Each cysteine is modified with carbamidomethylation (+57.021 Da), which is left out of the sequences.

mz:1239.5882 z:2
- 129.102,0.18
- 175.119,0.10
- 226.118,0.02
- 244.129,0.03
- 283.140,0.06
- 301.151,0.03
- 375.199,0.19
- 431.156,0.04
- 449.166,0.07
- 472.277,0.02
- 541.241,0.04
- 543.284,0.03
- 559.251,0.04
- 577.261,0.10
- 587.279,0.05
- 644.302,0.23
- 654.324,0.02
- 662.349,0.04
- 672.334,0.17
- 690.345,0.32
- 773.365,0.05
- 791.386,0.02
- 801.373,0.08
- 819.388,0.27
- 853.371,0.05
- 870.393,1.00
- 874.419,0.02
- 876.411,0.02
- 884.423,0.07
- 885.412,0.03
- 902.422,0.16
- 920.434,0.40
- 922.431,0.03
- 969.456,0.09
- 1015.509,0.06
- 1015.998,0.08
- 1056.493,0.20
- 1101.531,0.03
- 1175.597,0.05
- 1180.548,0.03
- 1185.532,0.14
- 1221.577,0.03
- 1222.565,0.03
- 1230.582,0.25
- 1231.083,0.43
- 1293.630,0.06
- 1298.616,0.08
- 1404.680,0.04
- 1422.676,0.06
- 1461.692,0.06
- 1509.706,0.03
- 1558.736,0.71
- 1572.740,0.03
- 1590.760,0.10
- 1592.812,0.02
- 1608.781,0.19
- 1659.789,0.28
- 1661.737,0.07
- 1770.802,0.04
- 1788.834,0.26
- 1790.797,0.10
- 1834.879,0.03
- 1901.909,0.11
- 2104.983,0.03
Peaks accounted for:
175.119  y1 +R
375.199  y3 +AE
587.279  y5 +PD
644.302  y6 +G
870.393  y8 +PE
969.456  y9 +V
1056.493  y10 +S
1185.532  y11 +E
1298.616  y12 +L
1461.692  y13 +Y
1558.736  y14 +P
1659.789  y15 +T
1788.834  y16 +E
1901.909  y17 +I
1015.509  y18 2+ +K
1101.531  y20 2+ +GD
449.166  b4
577.261  b5 +K
690.345  b6 +I
819.388  b7 +E
920.434  b8 +T
1180.548  b10 +PY
1293.630  b11 +L
1422.676  b12 +E
1509.706  b13 +S
1608.781  b14 +V
1834.879  b16 +PE
853.371  y8-NH3
1770.802  y16-H2O
431.156  b4-H2O
559.251  b5-H2O
672.334  b6-H2O
801.373  b7-H2O
902.422  b8-H2O
1404.680  b12-H2O
1590.760  b14-H2O
662.349  a6
1230.582  parent-H2O 2+
1231.083  parent-NH3 2+
244.129  DK internal
301.151  GDK internal
472.277  KIET internal
Best hit: EFGDKIETPYLESVPEGPDAER
Probability: 0.99
Other possibilities: none in contention
Chemical formula: C109H164N26O40
Monoisotopic mass: 2477.1598 Da
Explained intensity: 87%
Bonds covered: 16 of 21
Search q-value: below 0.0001
Measured neutral mass: 2477.162 Da
Stretches of unproven order: E1-F2, G3-D4, P15-E16, P18-D19, A20-E21

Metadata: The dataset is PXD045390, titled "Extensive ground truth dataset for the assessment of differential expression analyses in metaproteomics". Cleaved with trypsin. The fragmentation method was HCD, and the measurements were made on Orbitrap Exploris 480.